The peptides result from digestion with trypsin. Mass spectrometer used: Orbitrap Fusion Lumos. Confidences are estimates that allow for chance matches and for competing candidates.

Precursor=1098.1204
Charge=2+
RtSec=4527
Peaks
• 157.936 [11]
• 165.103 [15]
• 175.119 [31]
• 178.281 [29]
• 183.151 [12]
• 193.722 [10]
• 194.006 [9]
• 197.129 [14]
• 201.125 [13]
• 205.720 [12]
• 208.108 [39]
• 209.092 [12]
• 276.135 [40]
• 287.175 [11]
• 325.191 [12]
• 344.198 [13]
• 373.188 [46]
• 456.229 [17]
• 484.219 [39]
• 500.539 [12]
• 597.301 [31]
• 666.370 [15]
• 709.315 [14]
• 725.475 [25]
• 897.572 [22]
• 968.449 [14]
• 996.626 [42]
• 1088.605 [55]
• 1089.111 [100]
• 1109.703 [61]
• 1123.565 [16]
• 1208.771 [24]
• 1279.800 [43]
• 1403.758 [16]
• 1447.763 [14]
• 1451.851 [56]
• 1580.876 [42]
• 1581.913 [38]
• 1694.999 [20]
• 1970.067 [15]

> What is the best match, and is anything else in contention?
QPFEIEGDAVIVATPINILR
Conf.: probable, 90%

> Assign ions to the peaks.
175.12 y_1, 208.11 b_2-H2O, 209.09 b_2-NH3, 373.19 b_3, 484.22 b_4-H2O, 597.30 b_5-H2O, 725.48 y_6, 996.63 y_9, 1089.11 prec-H2O^2, 1109.70 y_10, 1208.77 y_11, 1279.80 y_12, 1451.85 y_14, 1580.88 y_15, 1970.07 y_18

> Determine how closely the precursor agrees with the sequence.
By calculation the m/z is 1098.1072, which means an error of +12.1 ppm.

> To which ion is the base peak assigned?
The ion at m/z 1089.111 is prec-H2O^2, corresponding to the whole peptide after loss of water.